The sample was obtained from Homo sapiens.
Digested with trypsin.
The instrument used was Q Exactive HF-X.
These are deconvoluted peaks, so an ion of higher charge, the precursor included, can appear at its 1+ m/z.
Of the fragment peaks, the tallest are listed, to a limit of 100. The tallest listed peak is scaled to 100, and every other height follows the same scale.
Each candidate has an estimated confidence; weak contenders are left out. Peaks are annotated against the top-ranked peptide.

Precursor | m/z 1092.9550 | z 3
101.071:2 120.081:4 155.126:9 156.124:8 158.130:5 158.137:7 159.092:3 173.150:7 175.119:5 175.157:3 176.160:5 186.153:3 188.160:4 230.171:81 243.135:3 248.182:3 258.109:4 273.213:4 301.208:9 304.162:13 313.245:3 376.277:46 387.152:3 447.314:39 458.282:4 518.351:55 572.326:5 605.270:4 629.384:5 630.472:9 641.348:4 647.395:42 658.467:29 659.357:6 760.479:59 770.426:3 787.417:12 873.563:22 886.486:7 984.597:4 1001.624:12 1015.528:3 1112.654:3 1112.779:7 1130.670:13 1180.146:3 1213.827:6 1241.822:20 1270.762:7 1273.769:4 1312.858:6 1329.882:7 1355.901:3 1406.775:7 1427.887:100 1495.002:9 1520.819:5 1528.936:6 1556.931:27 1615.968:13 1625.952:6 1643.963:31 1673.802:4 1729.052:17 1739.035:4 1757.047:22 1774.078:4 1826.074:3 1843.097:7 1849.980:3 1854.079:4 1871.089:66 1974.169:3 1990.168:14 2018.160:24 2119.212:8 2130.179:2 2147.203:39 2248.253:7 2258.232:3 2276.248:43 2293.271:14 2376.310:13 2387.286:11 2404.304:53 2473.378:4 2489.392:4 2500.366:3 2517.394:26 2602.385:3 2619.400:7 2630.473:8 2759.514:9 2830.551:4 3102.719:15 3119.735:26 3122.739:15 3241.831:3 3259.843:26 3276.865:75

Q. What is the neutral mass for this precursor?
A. The neutral mass is 3275.843 Da, from (m/z − 1.00728) × 3.

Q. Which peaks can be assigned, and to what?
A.
376.277  y_1 +K(tmt)
447.314  y_2 +A
518.351  y_3 +A
647.395  y_4 +E
760.479  y_5 +L
873.563  y_6 +I
1001.624  y_7 +Q
1130.670  y_8 +E
1406.775  y_10 +FE
1520.819  y_11 +N
1849.980  y_14 +ESL
2619.400  y_19
301.208  b_1 +(tmt)-A
658.467  b_2 +K(tmt)
1112.779  b_4 +PK(tmt)
1241.822  b_5 +E
1312.858  b_6 +A
1427.887  b_7 +D
1556.931  b_8 +E
1643.963  b_9 +S
1757.047  b_10 +L
1871.089  b_11 +N
2018.160  b_12 +F
2147.203  b_13 +E
2276.248  b_14 +E
2404.304  b_15 +Q
2517.394  b_16 +I
2630.473  b_17 +L
2759.514  b_18 +E
2830.551  b_19 +A
629.384  y_4-H2O
984.597  y_7-NH3
1112.654  y_8-H2O
2602.385  y_19-NH3
1625.952  b_9-H2O
1739.035  b_10-H2O
1854.079  b_11-NH3
2130.179  b_13-NH3
2258.232  b_14-H2O
2387.286  b_15-NH3
2500.366  b_16-NH3
273.213  a_1
630.472  a_2
1213.827  a_5
1528.936  a_8
1615.968  a_9
1729.052  a_10
1843.097  a_11
1990.168  a_12
2119.212  a_13
2248.253  a_14
2376.310  a_15
2489.392  a_16
3276.865  precursor
243.135  internal LE
258.109  internal EQ
387.152  internal EEQ
770.426  internal PK(tmt)EAD
101.071  Q immonium
120.081  F immonium
230.171  cleaved tag

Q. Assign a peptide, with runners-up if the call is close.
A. (tmt)-AK(tmt)PK(tmt)EADESLNFEEQILEAAK(tmt) (secure, 99%)

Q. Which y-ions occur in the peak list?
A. y1, y2, y3, y4, y5, y6, y7, y8, y10, y11, y14 and y19.

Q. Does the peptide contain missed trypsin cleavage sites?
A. Missed cleavages: 1; C-terminal to K4.